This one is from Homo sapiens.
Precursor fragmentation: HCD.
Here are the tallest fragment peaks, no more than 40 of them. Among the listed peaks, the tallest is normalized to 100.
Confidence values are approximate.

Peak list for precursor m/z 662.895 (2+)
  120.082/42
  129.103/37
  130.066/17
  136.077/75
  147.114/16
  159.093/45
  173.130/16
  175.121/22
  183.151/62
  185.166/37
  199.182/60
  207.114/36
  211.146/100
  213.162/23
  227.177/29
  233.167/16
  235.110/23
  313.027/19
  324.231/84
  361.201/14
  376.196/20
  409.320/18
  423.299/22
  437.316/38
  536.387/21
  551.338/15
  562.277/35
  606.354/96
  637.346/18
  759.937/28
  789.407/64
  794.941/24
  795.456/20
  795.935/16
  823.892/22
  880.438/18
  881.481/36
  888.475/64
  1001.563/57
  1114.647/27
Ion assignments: y1 +R 175.121 | y3 +NS 376.196 | y4 +W 562.277 | y6 +QV 789.407 | y7 +V 888.475 | y8 +I 1001.563 | y9 +I 1114.647 | y10 2+ +P 606.354 | b2 +IP 211.146 | b3 +I 324.231 | b4 +I 437.316 | b5 +V 536.387 | a2 183.151 | a4 409.320 | internal IV-CO 185.166 | internal II-CO 199.182 | internal IV 213.162 | internal II 227.177 | internal PIIV 423.299 | Imm-W 159.093
Leading candidate: IPIIVQVWNSR - 99%
PTMs: none
Chemical formula: C62H101N17O15
Monoisotopic mass: 1323.7663 Da